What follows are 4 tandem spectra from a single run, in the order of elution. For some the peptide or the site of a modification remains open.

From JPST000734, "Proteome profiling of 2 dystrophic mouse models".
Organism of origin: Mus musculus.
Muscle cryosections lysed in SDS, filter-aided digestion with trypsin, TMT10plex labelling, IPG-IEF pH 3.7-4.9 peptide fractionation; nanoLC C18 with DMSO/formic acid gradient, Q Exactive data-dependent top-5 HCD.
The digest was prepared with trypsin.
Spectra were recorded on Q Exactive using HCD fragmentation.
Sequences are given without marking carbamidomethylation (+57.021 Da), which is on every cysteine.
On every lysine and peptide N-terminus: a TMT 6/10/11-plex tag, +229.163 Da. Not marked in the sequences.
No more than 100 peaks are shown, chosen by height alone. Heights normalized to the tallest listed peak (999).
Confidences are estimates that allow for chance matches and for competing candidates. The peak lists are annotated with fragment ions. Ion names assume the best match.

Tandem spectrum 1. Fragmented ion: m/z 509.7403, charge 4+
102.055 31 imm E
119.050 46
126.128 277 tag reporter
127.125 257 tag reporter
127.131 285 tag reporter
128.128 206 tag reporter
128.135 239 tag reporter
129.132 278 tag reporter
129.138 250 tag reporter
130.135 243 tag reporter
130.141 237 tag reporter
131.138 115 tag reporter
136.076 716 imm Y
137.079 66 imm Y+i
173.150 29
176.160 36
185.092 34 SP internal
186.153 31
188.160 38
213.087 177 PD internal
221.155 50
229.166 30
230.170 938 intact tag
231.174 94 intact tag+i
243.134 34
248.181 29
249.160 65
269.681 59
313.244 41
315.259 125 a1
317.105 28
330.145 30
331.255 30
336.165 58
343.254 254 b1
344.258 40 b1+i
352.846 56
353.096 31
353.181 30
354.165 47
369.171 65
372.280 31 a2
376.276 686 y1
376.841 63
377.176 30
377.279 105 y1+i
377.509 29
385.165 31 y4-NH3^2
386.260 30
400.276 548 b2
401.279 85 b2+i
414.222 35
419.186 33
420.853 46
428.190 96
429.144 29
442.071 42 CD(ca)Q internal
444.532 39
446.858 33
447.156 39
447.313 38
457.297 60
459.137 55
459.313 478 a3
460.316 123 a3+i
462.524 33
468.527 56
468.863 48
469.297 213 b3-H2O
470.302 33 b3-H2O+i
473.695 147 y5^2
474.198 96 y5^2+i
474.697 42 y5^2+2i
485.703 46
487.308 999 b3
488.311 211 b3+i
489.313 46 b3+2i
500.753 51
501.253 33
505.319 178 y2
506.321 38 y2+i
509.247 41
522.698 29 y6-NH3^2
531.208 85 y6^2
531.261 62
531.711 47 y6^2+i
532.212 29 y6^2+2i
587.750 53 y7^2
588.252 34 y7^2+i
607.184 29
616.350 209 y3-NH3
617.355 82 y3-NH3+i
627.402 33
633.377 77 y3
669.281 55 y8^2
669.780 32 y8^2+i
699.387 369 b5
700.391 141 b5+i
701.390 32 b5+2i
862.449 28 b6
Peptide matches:
- LGSPDYIDCDQEK with a calcium ion in place of two protons (+37.947 Da) (unlocalised), probability 0.90
Protein's organism: Mus musculus | Precursor neutral mass: 2034.932 Da

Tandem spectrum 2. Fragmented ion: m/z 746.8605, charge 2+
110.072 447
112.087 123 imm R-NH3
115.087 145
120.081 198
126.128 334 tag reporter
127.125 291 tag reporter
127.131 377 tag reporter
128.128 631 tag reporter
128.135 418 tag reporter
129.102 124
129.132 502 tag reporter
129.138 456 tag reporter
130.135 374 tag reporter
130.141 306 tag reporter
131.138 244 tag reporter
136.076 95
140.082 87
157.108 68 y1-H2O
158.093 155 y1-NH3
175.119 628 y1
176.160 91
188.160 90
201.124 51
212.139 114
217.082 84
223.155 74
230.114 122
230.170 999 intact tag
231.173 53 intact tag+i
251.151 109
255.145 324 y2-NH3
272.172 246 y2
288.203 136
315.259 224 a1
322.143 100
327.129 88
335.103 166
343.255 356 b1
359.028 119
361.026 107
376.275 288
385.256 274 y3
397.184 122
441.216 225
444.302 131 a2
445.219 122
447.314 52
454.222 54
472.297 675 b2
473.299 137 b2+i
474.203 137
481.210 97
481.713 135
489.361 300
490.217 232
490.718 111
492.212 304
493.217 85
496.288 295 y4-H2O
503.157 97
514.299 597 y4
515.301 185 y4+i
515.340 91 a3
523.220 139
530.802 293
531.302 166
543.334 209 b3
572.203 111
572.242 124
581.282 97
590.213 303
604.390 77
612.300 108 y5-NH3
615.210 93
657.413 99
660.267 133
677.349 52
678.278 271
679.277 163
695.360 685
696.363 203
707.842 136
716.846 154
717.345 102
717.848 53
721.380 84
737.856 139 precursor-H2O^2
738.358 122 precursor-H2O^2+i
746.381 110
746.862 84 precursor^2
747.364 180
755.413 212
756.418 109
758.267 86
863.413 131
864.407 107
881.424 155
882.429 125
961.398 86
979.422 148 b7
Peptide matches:
- LEAPDADELPR, carrying a calcium ion in place of two protons (+37.947 Da) at an undetermined site, probability 0.90
Protein's organism: Mus musculus | Precursor neutral mass: 1491.706 Da

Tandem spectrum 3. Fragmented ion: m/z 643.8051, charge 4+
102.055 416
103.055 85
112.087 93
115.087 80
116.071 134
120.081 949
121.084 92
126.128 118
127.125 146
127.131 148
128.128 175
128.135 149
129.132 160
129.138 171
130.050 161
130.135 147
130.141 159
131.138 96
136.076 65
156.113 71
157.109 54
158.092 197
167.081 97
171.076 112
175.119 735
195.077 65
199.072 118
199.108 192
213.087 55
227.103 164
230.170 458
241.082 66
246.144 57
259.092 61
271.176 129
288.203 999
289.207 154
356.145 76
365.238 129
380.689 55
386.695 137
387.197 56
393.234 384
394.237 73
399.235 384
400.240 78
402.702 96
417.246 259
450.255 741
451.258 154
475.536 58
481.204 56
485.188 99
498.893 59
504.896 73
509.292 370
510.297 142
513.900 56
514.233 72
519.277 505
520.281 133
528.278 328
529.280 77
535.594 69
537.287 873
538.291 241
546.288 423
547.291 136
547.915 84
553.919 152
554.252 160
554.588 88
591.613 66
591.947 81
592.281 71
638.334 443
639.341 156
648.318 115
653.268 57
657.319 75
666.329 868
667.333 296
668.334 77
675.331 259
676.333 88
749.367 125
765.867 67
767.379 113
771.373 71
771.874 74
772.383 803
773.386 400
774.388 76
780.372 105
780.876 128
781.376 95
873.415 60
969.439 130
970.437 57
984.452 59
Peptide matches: no peptide assigned
Precursor neutral mass: 2571.191 Da

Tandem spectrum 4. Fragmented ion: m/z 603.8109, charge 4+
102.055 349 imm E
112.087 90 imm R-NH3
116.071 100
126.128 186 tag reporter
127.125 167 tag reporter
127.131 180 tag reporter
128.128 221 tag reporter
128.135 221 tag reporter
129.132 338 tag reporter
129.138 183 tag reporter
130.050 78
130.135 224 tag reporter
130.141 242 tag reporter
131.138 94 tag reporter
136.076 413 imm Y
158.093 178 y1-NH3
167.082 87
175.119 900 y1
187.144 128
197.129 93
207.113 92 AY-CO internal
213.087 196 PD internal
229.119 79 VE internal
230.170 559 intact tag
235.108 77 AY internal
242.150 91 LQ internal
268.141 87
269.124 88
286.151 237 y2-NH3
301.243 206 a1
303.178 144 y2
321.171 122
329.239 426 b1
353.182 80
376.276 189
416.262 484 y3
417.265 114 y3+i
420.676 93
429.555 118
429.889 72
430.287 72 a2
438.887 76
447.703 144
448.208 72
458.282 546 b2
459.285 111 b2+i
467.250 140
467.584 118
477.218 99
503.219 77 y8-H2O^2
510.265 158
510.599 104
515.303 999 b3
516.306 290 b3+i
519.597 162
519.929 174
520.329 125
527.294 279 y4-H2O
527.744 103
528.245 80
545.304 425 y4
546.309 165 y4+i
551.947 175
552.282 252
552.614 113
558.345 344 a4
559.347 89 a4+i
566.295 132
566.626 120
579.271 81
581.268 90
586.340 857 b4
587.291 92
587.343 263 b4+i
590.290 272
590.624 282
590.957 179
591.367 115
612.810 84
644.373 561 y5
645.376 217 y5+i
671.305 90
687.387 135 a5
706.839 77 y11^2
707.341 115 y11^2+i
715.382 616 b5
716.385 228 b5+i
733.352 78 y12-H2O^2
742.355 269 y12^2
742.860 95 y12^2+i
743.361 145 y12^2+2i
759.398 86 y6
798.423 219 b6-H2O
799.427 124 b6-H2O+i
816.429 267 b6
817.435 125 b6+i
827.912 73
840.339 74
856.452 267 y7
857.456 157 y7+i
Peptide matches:
- VEGAETLAYLIEPDVELQR, carrying a calcium ion in place of two protons (+37.947 Da) at an undetermined site, probability 0.90
Protein's organism: Mus musculus | Precursor neutral mass: 2411.214 Da